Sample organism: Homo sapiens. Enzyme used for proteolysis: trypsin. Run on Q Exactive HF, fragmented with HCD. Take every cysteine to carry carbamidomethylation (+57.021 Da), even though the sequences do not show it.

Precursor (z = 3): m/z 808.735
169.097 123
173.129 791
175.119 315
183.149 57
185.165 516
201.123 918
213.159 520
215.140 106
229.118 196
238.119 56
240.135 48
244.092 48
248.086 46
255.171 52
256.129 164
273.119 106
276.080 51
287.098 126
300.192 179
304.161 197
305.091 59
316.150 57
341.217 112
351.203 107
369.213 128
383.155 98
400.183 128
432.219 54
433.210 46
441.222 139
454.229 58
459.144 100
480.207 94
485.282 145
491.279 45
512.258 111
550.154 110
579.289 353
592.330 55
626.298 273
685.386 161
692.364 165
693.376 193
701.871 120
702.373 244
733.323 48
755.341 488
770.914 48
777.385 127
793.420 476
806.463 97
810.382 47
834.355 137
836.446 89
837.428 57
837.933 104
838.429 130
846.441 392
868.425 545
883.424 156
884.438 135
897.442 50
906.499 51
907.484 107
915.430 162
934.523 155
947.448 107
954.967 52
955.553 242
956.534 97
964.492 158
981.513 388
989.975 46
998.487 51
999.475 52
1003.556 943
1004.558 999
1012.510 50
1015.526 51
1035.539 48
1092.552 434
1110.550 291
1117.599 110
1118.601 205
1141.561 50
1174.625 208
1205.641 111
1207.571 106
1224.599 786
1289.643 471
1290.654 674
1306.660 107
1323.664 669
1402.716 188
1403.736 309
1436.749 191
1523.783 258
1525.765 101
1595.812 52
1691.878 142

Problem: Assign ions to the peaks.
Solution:
175.12  y1 +R
304.16  y2 +E
441.22  y3 +H
512.26  y4 +A
626.30  y5 +N
755.34  y6 +E
868.43  y7 +I
981.51  y8 +L
1110.55  y9 +E
1224.60  y10 +N
1323.66  y11 +V
1436.75  y12 +I
1523.78  y13 +S
1691.88  y15 +PA
846.44  y15^2+
954.97  y17^2+ +GC
998.49  y18^2+ +S
201.12  b2 +SL
300.19  b3 +V
733.32  b7
964.49  y8-NH3
1092.55  y9-H2O
1207.57  y10-NH3
837.43  y15-H2O^2+
837.93  y15-NH3^2+
989.98  y18-NH3^2+
173.13  a2
169.10  int(PA)
185.17  int(LV-CO)
213.16  int(LV)
229.12  int(VE)
238.12  int(PAS-H2O)
244.09  int(NE)
256.13  int(PAS)
305.09  int(SGC)
316.15  int(VES)
369.21  int(PASI)
838.43  y15-NH3^2+ isotope

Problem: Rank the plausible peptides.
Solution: {"SLVESGCPASIVNELIENAHER": "99%"}

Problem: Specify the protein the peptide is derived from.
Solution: E3 ubiquitin-protein ligase NRDP1 (RNF41, Q9H4P4), residues 232 to 253.

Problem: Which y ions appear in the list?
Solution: y1, y2, y3, y4, y5, y6, y7, y8, y9, y10, y11, y12, y13, y15, y17 and y18.